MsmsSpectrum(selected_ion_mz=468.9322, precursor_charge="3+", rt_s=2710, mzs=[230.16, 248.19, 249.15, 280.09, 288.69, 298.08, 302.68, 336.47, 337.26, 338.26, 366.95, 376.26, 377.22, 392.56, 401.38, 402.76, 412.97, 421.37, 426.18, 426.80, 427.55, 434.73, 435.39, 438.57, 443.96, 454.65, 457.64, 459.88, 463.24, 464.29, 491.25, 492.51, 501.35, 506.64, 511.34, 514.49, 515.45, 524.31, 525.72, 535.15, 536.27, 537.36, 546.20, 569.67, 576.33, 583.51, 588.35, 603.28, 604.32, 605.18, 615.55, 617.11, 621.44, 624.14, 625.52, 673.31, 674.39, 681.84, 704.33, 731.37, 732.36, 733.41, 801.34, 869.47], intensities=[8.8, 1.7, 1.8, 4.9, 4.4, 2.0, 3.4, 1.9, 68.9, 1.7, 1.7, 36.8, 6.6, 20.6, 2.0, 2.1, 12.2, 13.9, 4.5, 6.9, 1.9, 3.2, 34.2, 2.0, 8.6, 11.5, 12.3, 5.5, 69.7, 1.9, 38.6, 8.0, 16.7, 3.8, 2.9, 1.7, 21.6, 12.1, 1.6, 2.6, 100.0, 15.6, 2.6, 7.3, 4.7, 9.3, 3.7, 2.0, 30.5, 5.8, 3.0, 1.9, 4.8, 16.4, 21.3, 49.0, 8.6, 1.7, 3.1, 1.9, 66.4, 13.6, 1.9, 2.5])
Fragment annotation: 337.26 y3++ | 376.26 y1+ | 377.22 b1+ | 401.38 y4++ | 426.18 b5-H2O++ | 435.39 b5++ | 457.64 y5++ | 491.25 b2+ | 515.45 b6++ | 536.27 y2+ | 537.36 y2+ 13C | 576.33 a3+ | 604.32 b3+ | 605.18 b3+ 13C | 673.31 y3+ | 674.39 y3+ 13C | 732.36 b4+ | 733.41 b4+ 13C | 801.34 y4+ | 869.47 b5+
Proposed peptides:
1. [+229.1629]-FNIQHC[+57.0215]K[+229.1629] | 99%
Elemental formula: C57[13C]8H103N15[15N]2O15S; Precursor mass error: -0.1 ppm; Share of listed intensity explained: 62%; Bonds covered: 6 of 6; Protein match: Alpha-1-antitrypsin (SERPINA1, P01009); Position in protein: 251-257; Cleavage: one end was not made by the enzyme; Residues whose order the peaks leave open: none

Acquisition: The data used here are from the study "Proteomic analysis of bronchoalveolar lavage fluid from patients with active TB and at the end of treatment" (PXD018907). Organism of origin: Homo sapiens. Exploratory study of the host proteome in bronchoalveolar lavage fluid supernatant from tuberculosis patients, comparing active pretreatment TB cases with clinically cured patients at the end of standard 6-month therapy (one of whom later relapsed). All ten patient samples were multiplexed in a single TMT 10-plex set and fractionated into 10 fractions before LC-MS. Experimental condition: material: bronchoalveolar lavage fluid supernatant; mixed groups: active TB pretreatment and end of treatment in one TMT set; extract: albumin and IgG depleted, C18 StageTip fractionated peptides; fraction: fraction 8. The proteins had been digested by trypsin. MS instrument: Orbitrap Fusion Lumos | fragmentation: CID. MS2 resolution: low (0.5 m/z tolerance).